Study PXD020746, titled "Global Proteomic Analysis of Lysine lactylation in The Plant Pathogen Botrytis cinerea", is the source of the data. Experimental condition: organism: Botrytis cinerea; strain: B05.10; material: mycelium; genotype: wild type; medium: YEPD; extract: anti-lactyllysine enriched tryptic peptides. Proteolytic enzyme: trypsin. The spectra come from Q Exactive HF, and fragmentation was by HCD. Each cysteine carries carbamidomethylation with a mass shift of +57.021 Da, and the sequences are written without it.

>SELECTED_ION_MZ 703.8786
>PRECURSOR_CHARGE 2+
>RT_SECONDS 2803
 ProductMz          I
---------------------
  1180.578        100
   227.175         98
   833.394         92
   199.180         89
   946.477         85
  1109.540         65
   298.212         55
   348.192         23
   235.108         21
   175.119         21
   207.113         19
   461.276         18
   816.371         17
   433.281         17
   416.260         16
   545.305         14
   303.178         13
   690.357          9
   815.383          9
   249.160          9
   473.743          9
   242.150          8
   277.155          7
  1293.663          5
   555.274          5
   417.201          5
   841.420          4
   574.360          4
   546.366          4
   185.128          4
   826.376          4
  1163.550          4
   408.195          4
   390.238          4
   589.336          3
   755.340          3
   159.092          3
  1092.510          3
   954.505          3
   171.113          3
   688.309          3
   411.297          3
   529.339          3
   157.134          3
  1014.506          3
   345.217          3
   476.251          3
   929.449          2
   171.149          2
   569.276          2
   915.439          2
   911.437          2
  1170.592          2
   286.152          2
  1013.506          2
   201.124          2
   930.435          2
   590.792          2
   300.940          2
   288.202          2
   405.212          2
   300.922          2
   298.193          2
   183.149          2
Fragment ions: y(1) = 175.119, y(2) = 303.178, y(3) = 416.260, y(4) = 545.305, y(6) = 833.394, y(6)^2+ = 417.201, y(7) = 946.477, y(7)^2+ = 473.743, y(8) = 1109.540, y(8)^2+ = 555.274, y(9) = 1180.578, y(9)^2+ = 590.792, y(10) = 1293.663, b(2) = 227.175, b(3) = 298.212, b(4) = 461.276, b(5) = 574.360, y(2)-17 = 286.152, y(5)-17 = 688.309, y(6)-18 = 815.383, y(6)-17 = 816.371, y(6)-18^2+ = 408.195, y(7)-17 = 929.449, y(8)-17 = 1092.510, y(9)-17 = 1163.550, a(2) = 199.180, a(4) = 433.281, a(5) = 546.366, int. LA-28 = 157.134, int. LA = 185.128, int. AY-28 = 207.113, int. AY = 235.108, int. LQ = 242.150, int. YL-28 = 249.160, int. YL = 277.155, int. LAY = 348.192, int. YLQ = 405.212, int. AYLQ = 476.251
Peptide call: LLAYLQCELQR [very strong, 99%]
Molecular formula: C62H103N17O18S; Monoisotopic mass: 1405.7388 Da; Intensity explained: 92%; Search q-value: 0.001; Precursor neutral mass: 1405.743 Da